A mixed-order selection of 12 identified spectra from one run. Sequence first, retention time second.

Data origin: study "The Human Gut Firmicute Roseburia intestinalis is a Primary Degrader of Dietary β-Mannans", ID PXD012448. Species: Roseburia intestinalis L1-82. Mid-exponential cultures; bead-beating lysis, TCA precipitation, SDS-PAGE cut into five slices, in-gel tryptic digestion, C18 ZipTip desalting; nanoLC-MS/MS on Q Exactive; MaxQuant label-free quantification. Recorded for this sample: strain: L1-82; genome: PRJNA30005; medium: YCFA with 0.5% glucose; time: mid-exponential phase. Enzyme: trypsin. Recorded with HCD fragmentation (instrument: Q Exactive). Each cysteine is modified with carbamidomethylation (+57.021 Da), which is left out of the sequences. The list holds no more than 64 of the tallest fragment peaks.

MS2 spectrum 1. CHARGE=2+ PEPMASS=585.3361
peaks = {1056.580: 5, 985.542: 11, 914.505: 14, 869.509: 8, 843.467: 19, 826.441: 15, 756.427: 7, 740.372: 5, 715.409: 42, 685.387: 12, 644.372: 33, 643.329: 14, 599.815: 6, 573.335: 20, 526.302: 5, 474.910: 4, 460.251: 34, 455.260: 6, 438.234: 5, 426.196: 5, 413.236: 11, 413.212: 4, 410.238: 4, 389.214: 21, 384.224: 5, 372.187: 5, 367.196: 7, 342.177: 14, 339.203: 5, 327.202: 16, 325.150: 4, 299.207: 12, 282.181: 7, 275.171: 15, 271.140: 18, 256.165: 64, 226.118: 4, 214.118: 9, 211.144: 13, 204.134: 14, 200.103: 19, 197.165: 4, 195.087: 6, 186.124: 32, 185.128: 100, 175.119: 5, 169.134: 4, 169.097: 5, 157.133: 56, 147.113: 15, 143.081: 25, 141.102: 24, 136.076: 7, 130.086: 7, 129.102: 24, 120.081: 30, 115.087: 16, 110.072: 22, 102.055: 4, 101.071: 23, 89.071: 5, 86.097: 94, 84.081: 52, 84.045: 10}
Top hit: LAAAQAAIANAGK (secure)
What each peak is:
147.113 y1+
204.134 y2+
275.171 y3+
389.214 y4+
460.251 y5+
573.335 y6+
644.372 y7+
715.409 y8+
843.467 y9+
914.505 y10+
985.542 y11+
1056.580 y12+
185.128 b2+
256.165 b3+
327.202 b4+
455.260 b5+
526.302 b6+
129.102 y1-H2O+
130.086 y1-NH3+
186.124 y2-H2O+
372.187 y4-NH3+
826.441 y9-NH3+
438.234 b5-NH3+
157.133 a2+
299.207 a4+
115.087 internal-AA-CO
143.081 internal-AA
200.103 internal-AQ
214.118 internal-AAA
271.140 internal-AAQ
342.177 internal-AAAQ
384.224 internal-QAAI
84.045 immonium Q-NH3
84.081 immonium K-NH3
86.097 immonium L/I
101.071 immonium Q
Recorded at 18.4 min

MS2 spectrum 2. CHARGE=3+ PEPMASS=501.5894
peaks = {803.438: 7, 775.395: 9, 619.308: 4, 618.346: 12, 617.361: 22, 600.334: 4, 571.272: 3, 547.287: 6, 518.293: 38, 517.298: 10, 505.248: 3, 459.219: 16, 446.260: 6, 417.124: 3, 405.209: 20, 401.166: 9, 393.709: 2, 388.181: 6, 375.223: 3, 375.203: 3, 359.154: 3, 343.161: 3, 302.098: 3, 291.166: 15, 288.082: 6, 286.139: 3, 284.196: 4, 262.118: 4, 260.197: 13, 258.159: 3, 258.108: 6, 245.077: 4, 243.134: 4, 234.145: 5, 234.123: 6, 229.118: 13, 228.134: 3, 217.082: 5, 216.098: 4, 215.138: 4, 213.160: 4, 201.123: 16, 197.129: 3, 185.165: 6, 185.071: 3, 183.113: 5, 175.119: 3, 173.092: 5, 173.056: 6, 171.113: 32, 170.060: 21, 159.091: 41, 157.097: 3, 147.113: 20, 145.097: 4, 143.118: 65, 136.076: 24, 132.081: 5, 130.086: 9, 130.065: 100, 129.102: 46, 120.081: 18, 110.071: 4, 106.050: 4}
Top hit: AVLDGDEWVLNGSK (secure)
What each peak is:
147.113 y1+
234.145 y2+
291.166 y3+
405.209 y4+
518.293 y5+
617.361 y6+
803.438 y7+
171.113 b2+
284.196 b3+
571.272 b6+
129.102 y1-H2O+
130.086 y1-NH3+
388.181 y4-NH3+
600.334 y6-NH3+
393.709 y7-NH3++
143.118 a2+
286.139 internal-LDG
288.082 internal-DGD
302.098 internal-GDE
401.166 internal-LDGD
417.124 internal-DGDE
159.091 immonium W
Recorded at 38.5 min

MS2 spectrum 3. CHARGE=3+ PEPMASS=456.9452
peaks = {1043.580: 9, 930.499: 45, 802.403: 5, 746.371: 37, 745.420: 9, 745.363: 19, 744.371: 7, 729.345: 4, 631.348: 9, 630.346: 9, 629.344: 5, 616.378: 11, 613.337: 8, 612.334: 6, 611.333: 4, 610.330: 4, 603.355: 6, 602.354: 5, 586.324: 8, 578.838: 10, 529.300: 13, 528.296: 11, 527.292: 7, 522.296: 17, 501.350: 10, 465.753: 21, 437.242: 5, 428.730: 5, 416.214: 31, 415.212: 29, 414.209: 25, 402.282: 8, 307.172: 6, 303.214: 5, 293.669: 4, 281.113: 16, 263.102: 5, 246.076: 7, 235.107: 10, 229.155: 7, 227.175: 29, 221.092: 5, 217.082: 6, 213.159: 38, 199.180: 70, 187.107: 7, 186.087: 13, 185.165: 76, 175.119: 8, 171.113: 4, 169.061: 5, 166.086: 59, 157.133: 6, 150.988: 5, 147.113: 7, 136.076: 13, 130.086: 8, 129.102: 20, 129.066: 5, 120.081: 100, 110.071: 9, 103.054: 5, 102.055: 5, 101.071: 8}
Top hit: VLLIGQEDVVRK (secure)
What each peak is:
147.113 y1+
303.214 y2+
402.282 y3+
501.350 y4+
616.378 y5+
745.420 y6+
437.242 y7++
930.499 y8+
465.753 y8++
1043.580 y9+
522.296 y9++
578.838 y10++
213.159 b2+
129.102 y1-H2O+
130.086 y1-NH3+
428.730 y7-NH3++
185.165 a2+
101.071 immonium Q
102.055 immonium E
Recorded at 24.5 min

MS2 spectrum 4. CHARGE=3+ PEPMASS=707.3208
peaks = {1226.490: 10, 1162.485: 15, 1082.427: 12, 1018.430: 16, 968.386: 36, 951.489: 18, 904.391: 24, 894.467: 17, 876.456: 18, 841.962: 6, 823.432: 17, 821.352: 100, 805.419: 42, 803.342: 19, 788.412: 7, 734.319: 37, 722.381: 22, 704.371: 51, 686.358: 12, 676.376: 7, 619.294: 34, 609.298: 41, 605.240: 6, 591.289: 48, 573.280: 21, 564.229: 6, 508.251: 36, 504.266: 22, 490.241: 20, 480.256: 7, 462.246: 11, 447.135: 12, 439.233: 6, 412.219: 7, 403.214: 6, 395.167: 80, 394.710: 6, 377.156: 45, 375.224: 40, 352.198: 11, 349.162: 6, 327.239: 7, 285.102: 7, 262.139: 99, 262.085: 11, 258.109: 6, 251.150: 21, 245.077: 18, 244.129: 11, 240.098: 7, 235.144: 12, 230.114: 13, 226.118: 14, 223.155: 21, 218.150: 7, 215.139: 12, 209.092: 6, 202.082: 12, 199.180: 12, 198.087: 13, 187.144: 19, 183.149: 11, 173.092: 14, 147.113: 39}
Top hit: EQHITITAGSNM(ox)SDDEIDK (secure)
What each peak is:
147.113 y1+
262.139 y2+
375.224 y3+
504.266 y4+
619.294 y5+
734.319 y6+
821.352 y7+
968.386 y8+
1082.427 y9+
1226.490 y11+
258.109 b2+
395.167 b3+
198.087 b3++
508.251 b4+
609.298 b5+
722.381 b6+
823.432 b7+
412.219 b7++
894.467 b8+
951.489 b9+
244.129 y2-H2O+
803.342 y7-H2O+
904.391 y8-CH4SO+
1018.430 y9-CH4SO+
1162.485 y11-CH4SO+
240.098 b2-H2O+
377.156 b3-H2O+
490.241 b4-H2O+
591.289 b5-H2O+
704.371 b6-H2O+
805.419 b7-H2O+
403.214 b7-H2O++
876.456 b8-H2O+
230.114 a2+
480.256 a4+
173.092 internal-TA
187.144 internal-IT-CO
202.082 internal-SN
215.139 internal-IT
223.155 internal-HI-CO
245.077 internal-DE
251.150 internal-HI
262.085 internal-NM(ox)
352.198 internal-HIT
447.135 internal-SDDE
Recorded at 18.1 min

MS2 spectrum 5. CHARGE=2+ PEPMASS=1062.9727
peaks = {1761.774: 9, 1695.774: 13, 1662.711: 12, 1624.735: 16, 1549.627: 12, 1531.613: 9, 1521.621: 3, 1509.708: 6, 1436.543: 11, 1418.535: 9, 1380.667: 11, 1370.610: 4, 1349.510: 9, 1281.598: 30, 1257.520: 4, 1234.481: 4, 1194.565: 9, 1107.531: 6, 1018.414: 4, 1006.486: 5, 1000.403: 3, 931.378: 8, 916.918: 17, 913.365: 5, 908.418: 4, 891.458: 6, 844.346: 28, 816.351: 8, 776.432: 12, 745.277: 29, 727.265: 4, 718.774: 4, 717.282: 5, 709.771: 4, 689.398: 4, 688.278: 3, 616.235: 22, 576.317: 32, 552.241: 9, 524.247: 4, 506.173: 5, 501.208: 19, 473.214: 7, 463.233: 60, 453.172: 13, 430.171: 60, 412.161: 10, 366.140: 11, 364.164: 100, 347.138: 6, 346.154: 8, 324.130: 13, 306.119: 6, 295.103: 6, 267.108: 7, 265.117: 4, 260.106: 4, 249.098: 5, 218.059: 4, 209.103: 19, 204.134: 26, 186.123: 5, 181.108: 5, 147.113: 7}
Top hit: YEHADEVSSTDDSIIVCGK (secure)
What each peak is:
147.113 y1+
204.134 y2+
364.164 y3+
463.233 y4+
576.317 y5+
689.398 y6+
776.432 y7+
891.458 y8+
1006.486 y9+
1107.531 y10+
1194.565 y11+
1281.598 y12+
1380.667 y13+
1509.708 y14+
1624.735 y15+
1695.774 y16+
916.918 y17++
430.171 b3+
501.208 b4+
616.235 b5+
745.277 b6+
844.346 b7+
931.378 b8+
1018.414 b9+
1234.481 b11+
1349.510 b12+
1436.543 b13+
718.774 b13++
1549.627 b14+
1662.711 b15+
1761.774 b16+
186.123 y2-H2O+
346.154 y3-H2O+
347.138 y3-NH3+
412.161 b3-H2O+
727.265 b6-H2O+
913.365 b8-H2O+
1000.403 b9-H2O+
1418.535 b13-H2O+
709.771 b13-H2O++
1531.613 b14-H2O+
265.117 a2+
473.214 a4+
717.282 a6+
816.351 a7+
181.108 internal-HA-CO
209.103 internal-HA
218.059 internal-CG
249.098 internal-EH-H2O
260.106 internal-VC
267.108 internal-EH
324.130 internal-HAD
453.172 internal-EHAD
Recorded at 21.6 min

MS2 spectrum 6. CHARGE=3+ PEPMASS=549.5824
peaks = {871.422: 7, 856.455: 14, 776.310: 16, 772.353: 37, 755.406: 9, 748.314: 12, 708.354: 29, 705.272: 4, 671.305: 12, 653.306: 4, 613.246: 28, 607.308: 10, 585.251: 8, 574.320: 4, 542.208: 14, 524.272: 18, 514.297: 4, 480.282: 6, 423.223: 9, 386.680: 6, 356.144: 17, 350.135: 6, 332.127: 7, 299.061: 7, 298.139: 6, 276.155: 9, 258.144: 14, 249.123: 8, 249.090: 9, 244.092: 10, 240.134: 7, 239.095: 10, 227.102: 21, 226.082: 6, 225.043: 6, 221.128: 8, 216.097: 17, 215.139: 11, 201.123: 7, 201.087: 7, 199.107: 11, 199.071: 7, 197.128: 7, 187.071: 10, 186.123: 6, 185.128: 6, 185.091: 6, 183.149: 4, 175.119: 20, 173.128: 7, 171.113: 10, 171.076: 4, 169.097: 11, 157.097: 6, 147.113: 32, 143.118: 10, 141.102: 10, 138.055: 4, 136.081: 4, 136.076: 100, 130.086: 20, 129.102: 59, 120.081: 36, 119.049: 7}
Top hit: APEEGEYVTM(ox)TFEK (secure)
What each peak is:
147.113 y1+
276.155 y2+
423.223 y3+
524.272 y4+
671.305 y5+
772.353 y6+
386.680 y6++
871.422 y7+
169.097 b2+
298.139 b3+
613.246 b6+
776.310 b7+
129.102 y1-H2O+
130.086 y1-NH3+
258.144 y2-H2O+
607.308 y5-CH4SO+
708.354 y6-CH4SO+
141.102 a2+
585.251 a6+
748.314 a7+
173.128 internal-VT-CO
187.071 internal-EG
199.107 internal-PE-CO
201.123 internal-VT
221.128 internal-TF-CO
227.102 internal-PE
249.090 internal-TM(ox)
249.123 internal-TF
332.127 internal-GEY-H2O
350.135 internal-GEY
356.144 internal-PEE
542.208 internal-PEEGE
705.272 internal-PEEGEY
120.081 immonium F
136.076 immonium Y
Recorded at 25.7 min

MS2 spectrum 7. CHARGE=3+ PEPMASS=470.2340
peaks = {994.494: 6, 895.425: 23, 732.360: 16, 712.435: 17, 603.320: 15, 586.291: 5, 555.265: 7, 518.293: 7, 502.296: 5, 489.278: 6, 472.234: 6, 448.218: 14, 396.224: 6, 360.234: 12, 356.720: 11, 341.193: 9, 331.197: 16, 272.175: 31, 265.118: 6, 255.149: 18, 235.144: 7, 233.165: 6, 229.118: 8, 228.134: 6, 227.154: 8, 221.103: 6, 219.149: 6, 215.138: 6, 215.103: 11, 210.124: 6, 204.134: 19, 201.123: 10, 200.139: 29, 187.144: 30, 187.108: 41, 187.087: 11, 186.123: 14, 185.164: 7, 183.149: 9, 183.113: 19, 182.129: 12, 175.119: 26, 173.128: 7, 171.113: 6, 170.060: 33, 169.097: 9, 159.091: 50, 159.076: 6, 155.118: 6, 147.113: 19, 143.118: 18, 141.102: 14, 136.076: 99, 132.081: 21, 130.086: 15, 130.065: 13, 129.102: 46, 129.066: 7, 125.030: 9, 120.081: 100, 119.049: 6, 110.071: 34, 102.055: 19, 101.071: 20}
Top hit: WIDVYENEGKR (secure)
What each peak is:
175.119 y1+
360.234 y3+
489.278 y4+
603.320 y5+
732.360 y6+
895.425 y7+
448.218 y7++
994.494 y8+
555.265 y9++
586.291 y5-NH3+
272.175 a2+
102.055 immonium E
136.076 immonium Y
159.091 immonium W
Recorded at 20.6 min

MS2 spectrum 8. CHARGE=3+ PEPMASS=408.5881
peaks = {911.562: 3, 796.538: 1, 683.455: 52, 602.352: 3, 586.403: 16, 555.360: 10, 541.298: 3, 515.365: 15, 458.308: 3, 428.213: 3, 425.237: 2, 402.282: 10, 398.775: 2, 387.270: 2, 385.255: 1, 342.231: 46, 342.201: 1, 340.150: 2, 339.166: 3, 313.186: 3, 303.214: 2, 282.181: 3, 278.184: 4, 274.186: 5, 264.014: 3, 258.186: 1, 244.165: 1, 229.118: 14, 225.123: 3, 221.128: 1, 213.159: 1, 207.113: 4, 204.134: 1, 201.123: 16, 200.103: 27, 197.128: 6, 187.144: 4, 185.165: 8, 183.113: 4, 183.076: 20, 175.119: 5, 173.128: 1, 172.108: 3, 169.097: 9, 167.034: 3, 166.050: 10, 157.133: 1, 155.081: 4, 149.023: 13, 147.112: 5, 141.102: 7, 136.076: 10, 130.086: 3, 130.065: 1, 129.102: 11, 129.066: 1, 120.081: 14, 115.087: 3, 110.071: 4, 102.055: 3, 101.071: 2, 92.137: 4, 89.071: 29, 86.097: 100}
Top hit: AQLDIPAIVRK (secure)
What each peak is:
147.112 y1+
303.214 y2+
402.282 y3+
515.365 y4+
258.186 y4++
586.403 y5+
683.455 y6+
342.231 y6++
796.538 y7+
398.775 y7++
911.562 y8+
200.103 b2+
313.186 b3+
428.213 b4+
541.298 b5+
129.102 y1-H2O+
130.086 y1-NH3+
385.255 y3-NH3+
183.076 b2-NH3+
172.108 a2+
141.102 internal-PA-CO
169.097 internal-PA
185.165 internal-IV-CO
201.123 internal-LD-CO
213.159 internal-IV
229.118 internal-LD
282.181 internal-IPA
342.201 internal-LDI
86.097 immonium L/I
101.071 immonium Q
Recorded at 27.3 min

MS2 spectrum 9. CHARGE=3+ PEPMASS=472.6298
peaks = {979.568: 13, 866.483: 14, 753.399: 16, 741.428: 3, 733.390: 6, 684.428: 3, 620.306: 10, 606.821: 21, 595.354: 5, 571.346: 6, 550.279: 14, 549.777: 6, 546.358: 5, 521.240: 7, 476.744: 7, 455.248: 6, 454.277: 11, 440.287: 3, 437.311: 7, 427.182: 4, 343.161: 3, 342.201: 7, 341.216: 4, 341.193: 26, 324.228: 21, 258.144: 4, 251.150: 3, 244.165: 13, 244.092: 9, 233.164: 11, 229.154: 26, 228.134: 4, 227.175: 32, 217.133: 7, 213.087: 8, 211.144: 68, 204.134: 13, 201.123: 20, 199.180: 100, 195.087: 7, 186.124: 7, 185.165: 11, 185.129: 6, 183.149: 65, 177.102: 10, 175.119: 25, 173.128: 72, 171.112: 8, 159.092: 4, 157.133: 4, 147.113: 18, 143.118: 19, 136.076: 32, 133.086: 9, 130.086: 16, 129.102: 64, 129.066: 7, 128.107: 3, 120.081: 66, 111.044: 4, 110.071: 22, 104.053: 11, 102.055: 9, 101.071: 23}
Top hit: LIPLIINNALHGK (secure)
What each peak is:
147.113 y1+
204.134 y2+
341.193 y3+
454.277 y4+
753.399 y7+
866.483 y8+
979.568 y9+
595.354 y11++
227.175 b2+
324.228 b3+
437.311 b4+
129.102 y1-H2O+
130.086 y1-NH3+
186.124 y2-H2O+
199.180 a2+
341.216 internal-IIN
110.071 immonium H
Probable second peptide in the scan: TKDLLILVDQMK, charge 3, m/z 472.94; its peaks: y4+ 521.240, b5+ 571.346, y5+ 620.306, b6+ 684.428, y6+ 733.390
Recorded at 37.9 min

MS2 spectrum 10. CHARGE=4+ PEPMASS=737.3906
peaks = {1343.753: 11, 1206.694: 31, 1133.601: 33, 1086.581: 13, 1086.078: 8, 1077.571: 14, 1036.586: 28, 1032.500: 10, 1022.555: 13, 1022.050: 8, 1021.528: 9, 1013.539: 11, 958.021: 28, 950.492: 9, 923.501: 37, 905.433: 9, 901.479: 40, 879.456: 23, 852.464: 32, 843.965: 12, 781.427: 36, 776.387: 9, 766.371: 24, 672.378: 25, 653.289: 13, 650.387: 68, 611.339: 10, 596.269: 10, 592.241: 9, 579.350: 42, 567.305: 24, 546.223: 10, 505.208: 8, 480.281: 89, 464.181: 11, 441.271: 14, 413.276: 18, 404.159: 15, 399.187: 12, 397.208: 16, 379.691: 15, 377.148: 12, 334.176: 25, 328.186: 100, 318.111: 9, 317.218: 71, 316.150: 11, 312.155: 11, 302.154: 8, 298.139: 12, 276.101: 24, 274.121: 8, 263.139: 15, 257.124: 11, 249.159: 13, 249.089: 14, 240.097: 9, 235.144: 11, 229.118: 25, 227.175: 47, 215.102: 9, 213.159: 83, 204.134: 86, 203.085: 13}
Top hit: IVDLSTM(ox)QQIDTIEHGILAAMAVYIGK (secure)
What each peak is:
204.134 y2+
317.218 y3+
480.281 y4+
579.350 y5+
650.387 y6+
781.427 y7+
852.464 y8+
923.501 y9+
1036.586 y10+
1206.694 y12+
1343.753 y13+
672.378 y13++
843.965 y16++
901.479 y17++
958.021 y18++
1022.050 y19++
1086.078 y20++
213.159 b2+
328.186 b3+
441.271 b4+
776.387 b7+
1032.500 b9+
1013.539 y19-NH3++
1077.571 y20-NH3++
611.339 b6-H2O+
413.276 a4+
203.085 internal-AM
215.102 internal-VD
227.175 internal-IL
229.118 internal-DL
235.144 internal-VY-CO
249.089 internal-TM(ox)
257.124 internal-QQ
263.139 internal-VY
274.121 internal-AAM
276.101 internal-M(ox)Q
298.139 internal-DLS-H2O
302.154 internal-MAV
316.150 internal-DLS
334.176 internal-AVY
377.148 internal-TM(ox)Q
404.159 internal-M(ox)QQ
464.181 internal-STM(ox)Q
505.208 internal-TM(ox)QQ
1022.555 y19++ isotope
1086.581 y20++ isotope
Recorded at 76.2 min

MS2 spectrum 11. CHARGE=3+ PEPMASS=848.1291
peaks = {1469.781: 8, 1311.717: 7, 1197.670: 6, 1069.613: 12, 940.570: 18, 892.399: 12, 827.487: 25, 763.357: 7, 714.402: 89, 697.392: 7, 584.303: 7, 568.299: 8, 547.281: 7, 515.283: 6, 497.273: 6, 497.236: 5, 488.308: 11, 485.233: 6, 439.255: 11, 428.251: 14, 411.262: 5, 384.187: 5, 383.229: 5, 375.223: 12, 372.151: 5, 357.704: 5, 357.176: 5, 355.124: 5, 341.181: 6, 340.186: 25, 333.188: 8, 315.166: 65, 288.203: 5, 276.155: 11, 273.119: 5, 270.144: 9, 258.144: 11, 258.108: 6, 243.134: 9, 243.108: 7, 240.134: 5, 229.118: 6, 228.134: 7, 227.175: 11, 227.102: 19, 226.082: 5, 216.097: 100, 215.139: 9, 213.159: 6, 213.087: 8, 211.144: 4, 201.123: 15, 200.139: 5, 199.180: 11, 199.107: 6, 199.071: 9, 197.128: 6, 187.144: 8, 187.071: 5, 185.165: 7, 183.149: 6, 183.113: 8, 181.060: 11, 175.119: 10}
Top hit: SQVISSISGTLSANQELLPELVEK (secure)
What each peak is:
276.155 y2+
375.223 y3+
488.308 y4+
714.402 y6+
357.704 y6++
827.487 y7+
940.570 y8+
1069.613 y9+
1197.670 y10+
1311.717 y11+
1469.781 y13+
216.097 b2+
315.166 b3+
428.251 b4+
515.283 b5+
258.144 y2-H2O+
199.071 b2-NH3+
497.273 b5-H2O+
584.303 b6-H2O+
697.392 b7-H2O+
183.113 internal-IS-H2O
183.149 internal-LP-CO
185.165 internal-VI-CO
187.144 internal-TL-CO
197.128 internal-TL-H2O
199.107 internal-PE-CO
199.180 internal-LL-CO
200.139 internal-QV-CO
201.123 internal-IS
211.144 internal-LP
213.159 internal-VI
215.139 internal-TL
227.102 internal-PE
227.175 internal-LL
228.134 internal-QV
229.118 internal-VE
243.108 internal-NQ
243.134 internal-EL
258.108 internal-QE
273.119 internal-SAN
340.186 internal-LPE
372.151 internal-NQE
439.255 internal-PELV
485.233 internal-NQEL
568.299 internal-PELVE
Recorded at 54.4 min

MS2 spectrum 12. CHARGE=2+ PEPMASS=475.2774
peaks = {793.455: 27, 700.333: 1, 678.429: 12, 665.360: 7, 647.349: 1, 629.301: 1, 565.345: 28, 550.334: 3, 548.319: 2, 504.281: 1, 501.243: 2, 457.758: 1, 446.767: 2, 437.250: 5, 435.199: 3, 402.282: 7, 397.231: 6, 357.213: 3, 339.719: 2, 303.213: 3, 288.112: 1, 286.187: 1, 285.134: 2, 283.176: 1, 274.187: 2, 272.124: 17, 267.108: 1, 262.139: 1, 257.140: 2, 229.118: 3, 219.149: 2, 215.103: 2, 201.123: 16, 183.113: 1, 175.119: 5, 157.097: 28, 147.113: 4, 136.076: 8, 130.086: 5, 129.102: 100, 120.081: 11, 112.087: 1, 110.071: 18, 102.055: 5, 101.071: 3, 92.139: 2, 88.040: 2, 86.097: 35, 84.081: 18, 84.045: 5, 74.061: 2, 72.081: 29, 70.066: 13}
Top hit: GVDIYVRK (secure)
What each peak is:
147.113 y1+
303.213 y2+
402.282 y3+
565.345 y4+
283.176 y4++
678.429 y5+
339.719 y5++
793.455 y6+
397.231 y6++
446.767 y7++
157.097 b2+
272.124 b3+
130.086 y1-NH3+
286.187 y2-NH3+
548.319 y4-NH3+
129.102 a2+
201.123 internal-DI-CO
215.103 internal-VD
229.118 internal-DI
72.081 immonium V
84.081 immonium K-NH3
86.097 immonium L/I
88.040 immonium D
112.087 immonium R-NH3
136.076 immonium Y
Recorded at 15.7 min